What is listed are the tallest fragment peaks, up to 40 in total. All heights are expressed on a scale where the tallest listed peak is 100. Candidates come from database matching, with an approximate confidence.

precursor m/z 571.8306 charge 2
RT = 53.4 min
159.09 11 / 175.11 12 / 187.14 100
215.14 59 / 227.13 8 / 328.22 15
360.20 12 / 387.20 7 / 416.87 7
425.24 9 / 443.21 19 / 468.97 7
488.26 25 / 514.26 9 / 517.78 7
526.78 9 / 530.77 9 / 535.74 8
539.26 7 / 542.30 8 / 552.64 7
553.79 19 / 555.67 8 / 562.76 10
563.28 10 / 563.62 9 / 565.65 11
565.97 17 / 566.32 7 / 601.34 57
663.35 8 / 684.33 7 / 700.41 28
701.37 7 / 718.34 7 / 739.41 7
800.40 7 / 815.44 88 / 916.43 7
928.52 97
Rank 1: TLLDVIQGQR
Chance of being right: 99%
Alternatives: none
Modified residues: none; Formula: C49H87N15O16; Precursor mass error: +1.0 ppm; Bond coverage: 6 of 9; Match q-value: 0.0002; From protein: phenylalanine--tRNA ligase (TGME49_234505, A0A125YPN6); Organism: Toxoplasma gondii; Order not fixed by the main ion series: T1-L2, G8-R10
Peaks accounted for: 187.14 [a2]; 928.52 [y8]; 815.44 [y7]; 215.14 [b2]; 601.34 [y5]; 700.41 [y6]; 488.26 [y4]; 328.22 [b3]; 360.20 [y3]; 425.24 [b4-18]

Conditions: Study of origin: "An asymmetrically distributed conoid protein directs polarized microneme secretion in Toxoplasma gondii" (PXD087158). The sample was sourced from Toxoplasma gondii ME49. Conditions of this sample: extract: streptavidin enrichment of biotinylated proteins, in-gel tryptic digest. The protease here was trypsin.